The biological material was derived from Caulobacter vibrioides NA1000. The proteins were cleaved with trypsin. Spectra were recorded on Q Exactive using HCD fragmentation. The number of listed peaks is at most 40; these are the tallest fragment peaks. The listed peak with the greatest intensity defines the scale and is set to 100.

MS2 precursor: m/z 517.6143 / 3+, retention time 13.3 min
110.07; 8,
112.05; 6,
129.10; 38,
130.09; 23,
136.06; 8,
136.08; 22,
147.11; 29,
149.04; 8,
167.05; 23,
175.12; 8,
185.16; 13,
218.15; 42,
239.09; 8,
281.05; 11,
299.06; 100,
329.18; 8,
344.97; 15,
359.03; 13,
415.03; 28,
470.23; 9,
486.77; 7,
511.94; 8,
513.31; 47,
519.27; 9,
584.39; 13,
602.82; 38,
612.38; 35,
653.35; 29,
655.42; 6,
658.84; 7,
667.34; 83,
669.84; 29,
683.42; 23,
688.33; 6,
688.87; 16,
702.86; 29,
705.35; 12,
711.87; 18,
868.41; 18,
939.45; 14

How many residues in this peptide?
14 amino acid residues.

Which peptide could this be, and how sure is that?
1. RIVSGVAYSRDEAK 99%

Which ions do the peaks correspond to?
b12^2+	667.34
b5	513.31
y2	218.15
b11^2+	602.82
y1-18	129.10
b6	612.38
y1	147.11
b13^2+	702.86
b7	683.42
y1-17	130.09
imm(Y)	136.08
y7	868.41
y13-18^2+	688.87
y8	939.45
a6	584.39
y6	705.35
y8^2+	470.23
prec-17^3+	511.94
y3-18	329.18
b12-17^2+	658.84
a7	655.42

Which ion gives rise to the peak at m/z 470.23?
At m/z 470.23: y8^2+, corresponding to the last 8 residues (AYSRDEAK), charge 2+.